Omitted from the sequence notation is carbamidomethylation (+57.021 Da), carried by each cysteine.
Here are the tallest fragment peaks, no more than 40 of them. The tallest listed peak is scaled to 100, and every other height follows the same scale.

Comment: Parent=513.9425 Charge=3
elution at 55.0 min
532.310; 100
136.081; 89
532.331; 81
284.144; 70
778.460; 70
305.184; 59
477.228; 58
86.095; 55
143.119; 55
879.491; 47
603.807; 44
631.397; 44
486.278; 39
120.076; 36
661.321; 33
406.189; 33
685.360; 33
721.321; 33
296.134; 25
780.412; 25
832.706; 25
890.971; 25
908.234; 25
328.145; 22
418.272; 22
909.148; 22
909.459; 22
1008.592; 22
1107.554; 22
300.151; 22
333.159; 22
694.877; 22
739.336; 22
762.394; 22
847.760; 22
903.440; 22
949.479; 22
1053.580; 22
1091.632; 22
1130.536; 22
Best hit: GIYPTETFVNLTGK, fairly high, 90%
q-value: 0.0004
Peak annotations:
y3: 305.18
y4: 418.27
y5: 532.31
y7: 778.46
y8: 879.49
y12^2: 685.36
b6: 661.32
b8: 909.46
a2: 143.12
imm(L/I): 86.10

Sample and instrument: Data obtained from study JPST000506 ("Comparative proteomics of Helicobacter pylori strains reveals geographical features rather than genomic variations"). Sample details: organism: Helicobacter pylori. Proteolytic enzyme: trypsin.